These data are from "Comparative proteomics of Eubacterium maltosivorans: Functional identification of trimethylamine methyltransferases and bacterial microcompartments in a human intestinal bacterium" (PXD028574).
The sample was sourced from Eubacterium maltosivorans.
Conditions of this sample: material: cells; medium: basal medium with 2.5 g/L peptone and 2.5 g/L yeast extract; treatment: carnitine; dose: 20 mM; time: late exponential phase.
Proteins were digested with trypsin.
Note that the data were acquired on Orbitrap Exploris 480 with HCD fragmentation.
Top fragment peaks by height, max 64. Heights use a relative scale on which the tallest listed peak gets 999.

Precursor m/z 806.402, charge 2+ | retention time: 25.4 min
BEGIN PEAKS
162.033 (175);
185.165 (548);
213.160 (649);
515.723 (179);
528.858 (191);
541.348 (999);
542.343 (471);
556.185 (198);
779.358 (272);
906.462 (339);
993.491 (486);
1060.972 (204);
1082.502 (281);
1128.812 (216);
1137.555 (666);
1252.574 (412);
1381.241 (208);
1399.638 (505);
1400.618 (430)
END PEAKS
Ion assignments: 541.348 y(5) | 906.462 y(8) +SYD | 993.491 y(9) +S | 1137.555 y(11) +GS | 1252.574 y(12) +D | 1399.638 y(13) +F | 213.160 b(2) +IV | 185.165 a(2)
Ranked matches: {"IVFDGSSSYDPVVAR": 0.90}
Molecular formula: C72H110N18O24; Matched intensity: 62%; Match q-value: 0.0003; Taxon: Eubacterium maltosivorans; Observed mass: 1610.789 Da; Order not shown by the fragments: I1-V2, G5-S6, S8-D10, P11-R15